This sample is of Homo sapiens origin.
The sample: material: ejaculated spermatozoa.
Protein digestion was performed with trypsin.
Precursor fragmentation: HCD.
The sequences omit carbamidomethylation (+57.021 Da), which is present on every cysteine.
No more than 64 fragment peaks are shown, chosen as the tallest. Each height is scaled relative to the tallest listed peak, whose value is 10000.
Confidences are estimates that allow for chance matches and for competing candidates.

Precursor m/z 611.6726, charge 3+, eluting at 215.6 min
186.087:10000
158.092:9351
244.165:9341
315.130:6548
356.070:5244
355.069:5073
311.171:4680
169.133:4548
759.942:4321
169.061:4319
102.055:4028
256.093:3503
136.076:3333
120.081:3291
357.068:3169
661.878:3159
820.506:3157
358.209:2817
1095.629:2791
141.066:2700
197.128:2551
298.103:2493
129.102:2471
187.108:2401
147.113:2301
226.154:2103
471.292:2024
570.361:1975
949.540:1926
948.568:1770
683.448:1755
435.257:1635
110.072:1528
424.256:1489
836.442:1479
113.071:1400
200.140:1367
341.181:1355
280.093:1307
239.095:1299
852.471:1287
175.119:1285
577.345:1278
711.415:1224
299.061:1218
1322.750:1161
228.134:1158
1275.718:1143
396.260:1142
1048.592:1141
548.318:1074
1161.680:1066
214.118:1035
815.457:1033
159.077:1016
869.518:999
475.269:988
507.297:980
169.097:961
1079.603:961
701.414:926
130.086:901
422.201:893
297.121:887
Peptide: NAEPVNLFQHLVLNPK 99%
Modifications: none
Calculated mass: 1831.9945 Da
Precursor error: +0.8 ppm
Bond coverage: 13 of 15
Protein: Inositol 1,4,5-trisphosphate receptor-interacting protein-like 1 (ITPRIPL1, Q6GPH6)
Protein positions: 512-527
Stretches of unproven order: N1-A2, N6-L7
Matched peaks: 147.113: y1, 244.165: y2, 358.209: y3, 471.292: y4, 570.361: y5, 683.448: y6, 820.506: y7, 948.568: y8, 1095.629: y9, 548.318: y9^2, 1322.750: y11, 661.878: y11^2, 711.415: y12^2, 759.942: y13^2, 186.087: b2, 315.130: b3, 129.102: y1-H2O, 130.086: y1-NH3, 226.154: y2-H2O, 341.181: y3-NH3, 815.457: y14-H2O^2, 169.061: b2-NH3, 297.121: b3-H2O, 298.103: b3-NH3, 158.092: a2, 169.133: int PV-CO, 197.128: int PV, 200.140: int NL-CO, 214.118: int VN, 228.134: int NL, 311.171: int PVN, 424.256: int PVNL, 102.055: imm. E, 110.072: imm. H, 120.081: imm. F